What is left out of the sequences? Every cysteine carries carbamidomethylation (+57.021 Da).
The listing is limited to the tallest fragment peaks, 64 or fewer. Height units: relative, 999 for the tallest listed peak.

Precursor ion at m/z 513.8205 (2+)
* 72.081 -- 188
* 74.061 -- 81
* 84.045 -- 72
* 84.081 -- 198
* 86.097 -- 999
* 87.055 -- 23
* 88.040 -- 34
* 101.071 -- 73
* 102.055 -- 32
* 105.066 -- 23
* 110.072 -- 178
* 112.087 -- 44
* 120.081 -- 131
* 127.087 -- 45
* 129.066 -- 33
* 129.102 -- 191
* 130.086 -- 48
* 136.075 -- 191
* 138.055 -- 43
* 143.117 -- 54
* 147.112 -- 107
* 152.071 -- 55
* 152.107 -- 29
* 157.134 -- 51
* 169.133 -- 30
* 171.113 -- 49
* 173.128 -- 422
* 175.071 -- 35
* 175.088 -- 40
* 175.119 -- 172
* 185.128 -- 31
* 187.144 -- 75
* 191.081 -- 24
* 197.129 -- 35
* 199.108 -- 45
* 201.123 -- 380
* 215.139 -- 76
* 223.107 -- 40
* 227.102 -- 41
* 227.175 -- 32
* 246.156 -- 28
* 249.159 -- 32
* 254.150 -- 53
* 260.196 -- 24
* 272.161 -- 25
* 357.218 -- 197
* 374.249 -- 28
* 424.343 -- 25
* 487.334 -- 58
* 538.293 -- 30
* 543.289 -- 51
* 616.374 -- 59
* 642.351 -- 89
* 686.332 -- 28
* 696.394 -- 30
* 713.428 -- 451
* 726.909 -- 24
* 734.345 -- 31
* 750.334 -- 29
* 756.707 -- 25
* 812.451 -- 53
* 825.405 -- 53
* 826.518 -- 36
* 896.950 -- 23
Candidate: SIIPEIAKR 0.98
Precursor mass error: +3.0 ppm
Share of listed intensity explained: 57%
Bonds covered: 6 of 8
Protein: L-lactate dehydrogenase (ldh, E6MHG5)
Protein's organism: Pseudoramibacter alactolyticus
Observed mass: 1025.626 Da
Order taken from the database: S1-I2, A7-K8
Peaks accounted for: 175.119 y1, 374.249 y3, 487.334 y4, 616.374 y5, 713.428 y6, 357.218 y6^2+, 826.518 y7, 201.123 b2, 696.394 y6-17, 173.128 a2, 157.134 internal IA-28, 185.128 internal IA, 199.108 internal PE-28, 227.102 internal PE, 227.175 internal II, 84.045 immonium E-18, 84.081 immonium K-17, 86.097 immonium L/I, 102.055 immonium E, 112.087 immonium R-17

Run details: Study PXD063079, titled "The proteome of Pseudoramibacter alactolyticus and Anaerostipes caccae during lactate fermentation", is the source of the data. The study covers Anaerostipes caccae and Pseudoramibacter alactolyticus. Sample details: material: cells; time: mid-exponential phase. Enzyme: trypsin. Data were collected with HCD fragmentation on Q Exactive.